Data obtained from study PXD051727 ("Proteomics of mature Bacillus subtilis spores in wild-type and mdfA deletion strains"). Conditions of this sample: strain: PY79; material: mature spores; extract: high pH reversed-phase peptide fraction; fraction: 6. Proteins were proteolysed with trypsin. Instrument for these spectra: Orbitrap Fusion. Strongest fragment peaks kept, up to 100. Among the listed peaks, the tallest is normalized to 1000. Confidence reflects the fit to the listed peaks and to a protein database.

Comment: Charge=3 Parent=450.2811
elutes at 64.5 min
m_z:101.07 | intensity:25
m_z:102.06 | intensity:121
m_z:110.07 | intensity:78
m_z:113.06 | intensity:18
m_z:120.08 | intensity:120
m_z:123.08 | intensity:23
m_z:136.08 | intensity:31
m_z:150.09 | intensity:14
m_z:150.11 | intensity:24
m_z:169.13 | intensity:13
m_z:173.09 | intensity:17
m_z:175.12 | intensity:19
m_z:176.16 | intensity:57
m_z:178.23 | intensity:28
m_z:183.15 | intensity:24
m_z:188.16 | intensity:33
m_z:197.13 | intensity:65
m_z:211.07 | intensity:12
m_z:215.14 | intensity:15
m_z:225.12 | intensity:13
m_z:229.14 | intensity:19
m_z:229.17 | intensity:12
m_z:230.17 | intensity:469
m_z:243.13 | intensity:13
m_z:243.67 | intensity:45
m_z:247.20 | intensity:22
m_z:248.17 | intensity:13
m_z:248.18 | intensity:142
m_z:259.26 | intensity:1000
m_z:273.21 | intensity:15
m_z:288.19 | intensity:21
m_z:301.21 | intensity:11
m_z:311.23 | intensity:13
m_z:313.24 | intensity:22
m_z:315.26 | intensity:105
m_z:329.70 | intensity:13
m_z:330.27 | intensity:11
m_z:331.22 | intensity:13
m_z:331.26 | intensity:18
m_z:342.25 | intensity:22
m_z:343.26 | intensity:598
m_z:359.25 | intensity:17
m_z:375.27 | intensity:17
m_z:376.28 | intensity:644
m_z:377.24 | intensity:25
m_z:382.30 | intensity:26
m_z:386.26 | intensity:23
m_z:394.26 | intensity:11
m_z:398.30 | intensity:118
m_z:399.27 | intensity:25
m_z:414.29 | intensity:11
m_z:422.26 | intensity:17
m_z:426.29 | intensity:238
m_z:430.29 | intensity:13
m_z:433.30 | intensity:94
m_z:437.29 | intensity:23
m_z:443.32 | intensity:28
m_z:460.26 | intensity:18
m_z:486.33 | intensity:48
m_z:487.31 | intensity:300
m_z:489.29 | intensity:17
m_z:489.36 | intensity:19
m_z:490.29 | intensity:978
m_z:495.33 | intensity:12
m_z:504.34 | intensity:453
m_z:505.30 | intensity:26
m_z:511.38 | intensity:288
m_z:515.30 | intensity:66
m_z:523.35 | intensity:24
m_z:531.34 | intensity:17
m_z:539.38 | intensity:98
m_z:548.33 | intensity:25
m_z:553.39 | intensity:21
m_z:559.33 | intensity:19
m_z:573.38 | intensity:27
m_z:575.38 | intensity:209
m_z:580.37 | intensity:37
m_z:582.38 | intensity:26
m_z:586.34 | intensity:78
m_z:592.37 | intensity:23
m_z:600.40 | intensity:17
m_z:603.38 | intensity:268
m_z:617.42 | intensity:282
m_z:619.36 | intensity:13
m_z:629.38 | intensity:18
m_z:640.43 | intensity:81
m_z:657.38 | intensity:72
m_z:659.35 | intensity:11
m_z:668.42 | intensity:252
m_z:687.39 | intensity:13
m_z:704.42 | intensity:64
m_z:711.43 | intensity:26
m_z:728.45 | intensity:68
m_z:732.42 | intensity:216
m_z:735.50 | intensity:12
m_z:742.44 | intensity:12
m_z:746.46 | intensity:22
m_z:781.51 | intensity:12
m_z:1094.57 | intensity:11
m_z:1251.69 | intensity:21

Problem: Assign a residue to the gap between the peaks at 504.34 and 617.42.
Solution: It works out to 113.08, which fits leucine or isoleucine (L/I) (residue mass 113.08).

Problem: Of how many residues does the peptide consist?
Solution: A total of 7 residues.

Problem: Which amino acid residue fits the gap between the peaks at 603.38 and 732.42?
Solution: Gap of 129.04 observed, consistent with residue mass 129.04 for glutamate (E).

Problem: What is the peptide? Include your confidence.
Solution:
- (tmt)-LM(ox)IELQK(tmt) [very high]

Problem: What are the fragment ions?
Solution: 490.29 [b2+], 376.28 [y1+], 343.26 [b1+], 230.17 [intact tag], 504.34 [y2+], 487.31 [y2-NH3+], 617.42 [y3+], 603.38 [b3+], 668.42 [b4-CH4SO+], 426.29 [b2-CH4SO+], 732.42 [b4+], 575.38 [a3+], 102.06 [E immonium], 315.26 [a1+], 539.38 [b3-CH4SO+], 728.45 [y4-H2O+], 704.42 [a4+], 486.33 [y2-H2O+], 101.07 [Q immonium], 746.46 [y4+], 600.40 [y3-NH3+], 359.25 [y1-NH3+], 215.14 [internal IE-CO], 225.12 [internal IE-H2O], 243.13 [internal IE], 781.51 [b5-CH4SO+]
Likely co-fragmented peptide: (tmt)-AVDAAIFGK(tmt) (3+, m/z 450.61): 433.30 [y2+], 515.30 [b3+], 580.37 [y3+], 586.34 [b4+], 657.38 [b5+]